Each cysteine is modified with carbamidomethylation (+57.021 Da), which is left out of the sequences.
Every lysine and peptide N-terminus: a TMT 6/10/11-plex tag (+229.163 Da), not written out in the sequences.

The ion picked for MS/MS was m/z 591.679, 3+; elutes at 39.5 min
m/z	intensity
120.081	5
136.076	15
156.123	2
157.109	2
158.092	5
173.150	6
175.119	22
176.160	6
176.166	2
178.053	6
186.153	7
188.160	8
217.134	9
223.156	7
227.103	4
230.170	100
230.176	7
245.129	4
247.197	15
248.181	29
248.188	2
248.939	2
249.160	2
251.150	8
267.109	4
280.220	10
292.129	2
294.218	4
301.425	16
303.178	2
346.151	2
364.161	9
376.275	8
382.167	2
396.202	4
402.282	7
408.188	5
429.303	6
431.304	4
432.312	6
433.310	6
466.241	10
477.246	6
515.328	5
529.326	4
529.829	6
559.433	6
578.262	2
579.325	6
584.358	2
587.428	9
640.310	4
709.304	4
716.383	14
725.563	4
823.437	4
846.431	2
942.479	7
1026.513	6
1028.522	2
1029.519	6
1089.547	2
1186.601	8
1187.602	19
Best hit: KPFPEHLYQR [firm, 99%]
Modifications: only the fixed ones
Formula: C78[13C]8H131N19[15N]2O19
Share of listed intensity explained: 48%
Cleavages seen: 8 of 9
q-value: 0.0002
Protein's organism: Mus musculus
Residues the ladder does not order: P4-E5
Peak identities: 120.081 [immonium F] | 136.076 [immonium Y] | 157.109 [y1-H2O] | 158.092 [y1-NH3] | 175.119 [y1] | 230.170 [tag ion] | 294.218 [b1²⁺] | 303.178 [y2] | 346.151 [int(PEH-H2O)] | 364.161 [int(PEH)] | 396.202 [y9³⁺] | 466.241 [y3] | 477.246 [int(PEHL)] | 529.326 [b5²⁺] | 559.433 [a1] | 579.325 [y4] | 587.428 [b1] | 640.310 [int(PEHLY)] | 716.383 [y5] | 942.479 [y7] | 1089.547 [y8] | 1186.601 [y9]

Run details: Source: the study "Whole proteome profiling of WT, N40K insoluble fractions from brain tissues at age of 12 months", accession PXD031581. Biological source: Mus musculus. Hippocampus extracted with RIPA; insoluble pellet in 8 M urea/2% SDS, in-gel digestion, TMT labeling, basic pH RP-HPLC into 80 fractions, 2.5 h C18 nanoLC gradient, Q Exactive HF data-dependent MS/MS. Sample conditions: run type: fraction series; material: hippocampus; time: 12 months of age; extract: RIPA-insoluble fraction (8 M urea, 2% SDS); tmt mix: wild type and N40K transgenic; fraction: 25. The peptides come from proteins digested with trypsin. Fragmentation by HCD; spectra measured on Q Exactive HF.